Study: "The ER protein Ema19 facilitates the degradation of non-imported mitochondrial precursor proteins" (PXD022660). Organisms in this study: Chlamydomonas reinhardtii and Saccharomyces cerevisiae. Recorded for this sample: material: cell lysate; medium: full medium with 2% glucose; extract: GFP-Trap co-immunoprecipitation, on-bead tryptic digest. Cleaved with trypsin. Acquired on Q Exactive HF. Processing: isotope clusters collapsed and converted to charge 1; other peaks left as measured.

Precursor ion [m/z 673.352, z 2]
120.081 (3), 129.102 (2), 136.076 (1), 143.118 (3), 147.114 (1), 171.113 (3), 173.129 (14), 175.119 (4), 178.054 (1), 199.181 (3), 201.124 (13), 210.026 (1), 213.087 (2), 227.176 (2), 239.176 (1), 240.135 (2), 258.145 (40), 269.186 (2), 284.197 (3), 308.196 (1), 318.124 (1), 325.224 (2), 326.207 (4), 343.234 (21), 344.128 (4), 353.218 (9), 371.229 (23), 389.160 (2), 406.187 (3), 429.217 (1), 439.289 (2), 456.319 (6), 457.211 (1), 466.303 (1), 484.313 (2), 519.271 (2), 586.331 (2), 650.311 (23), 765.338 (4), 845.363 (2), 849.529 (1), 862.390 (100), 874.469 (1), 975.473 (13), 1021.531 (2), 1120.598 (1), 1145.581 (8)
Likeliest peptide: SLGLIPDMIAC[+57.0215]R
Match confidence: almost certain
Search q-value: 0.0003
Source protein: CTP synthase 2 (URA8, P38627)
Position in protein: 204-215
Residues the ladder does not order: S1-L2, A10-C11
Annotation: 143.118 -> int. LG-28, 171.113 -> int. LG, 173.129 -> a2, 175.119 -> y1, 199.181 -> int. LI-28, 201.124 -> b2, 213.087 -> int. PD, 227.176 -> int. LI, 240.135 -> b3-18, 258.145 -> b3, 284.197 -> int. LGL, 318.124 -> y2-17, 343.234 -> a4, 344.128 -> int. PDM, 353.218 -> b4-18, 371.229 -> b4, 389.160 -> y3-17, 406.187 -> y3, 456.319 -> a5, 457.211 -> int. IPDM, 466.303 -> b5-18, 484.313 -> b5, 519.271 -> y4, 650.311 -> y5, 765.338 -> y6, 845.363 -> y7-17, 862.390 -> y7, 975.473 -> y8, 1145.581 -> y10